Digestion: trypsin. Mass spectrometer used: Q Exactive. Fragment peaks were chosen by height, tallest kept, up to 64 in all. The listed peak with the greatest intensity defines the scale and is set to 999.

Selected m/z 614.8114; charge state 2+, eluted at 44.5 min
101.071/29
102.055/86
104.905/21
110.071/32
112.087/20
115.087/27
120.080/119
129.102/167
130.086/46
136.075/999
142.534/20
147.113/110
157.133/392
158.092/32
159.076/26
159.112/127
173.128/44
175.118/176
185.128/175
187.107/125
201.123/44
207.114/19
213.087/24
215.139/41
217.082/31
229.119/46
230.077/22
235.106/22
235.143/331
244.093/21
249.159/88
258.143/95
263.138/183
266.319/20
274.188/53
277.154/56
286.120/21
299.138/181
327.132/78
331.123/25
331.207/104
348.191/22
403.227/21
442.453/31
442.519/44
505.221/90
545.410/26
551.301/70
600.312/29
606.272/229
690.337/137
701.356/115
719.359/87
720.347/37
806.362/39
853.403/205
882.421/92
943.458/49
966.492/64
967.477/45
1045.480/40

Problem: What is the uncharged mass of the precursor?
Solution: It comes to 1227.608 Da, via (m/z − 1.00728) × 2.

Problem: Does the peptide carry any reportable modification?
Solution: None.

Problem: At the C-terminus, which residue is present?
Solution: R, that is, arginine.

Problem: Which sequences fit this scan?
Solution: VYLYASEEVR
Probability correct: 99%

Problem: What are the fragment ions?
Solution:
y1 +R 175.118
y2 +V 274.188
y3 +E 403.227
y6 +ASE 690.337
y7 +Y 853.403
y8 +L 966.492
b2 +VY 263.138
y1-NH3 158.092
a2 235.143
immonium E 102.055
immonium R-NH3 112.087
immonium Y 136.075
Apparently also in the isolation window: AIYYITGGDEK (2+), giving y1 147.113, b2 185.128, b3 348.191, y5 505.221, y6 606.272, y7 719.359, y8 882.421, y9 1045.480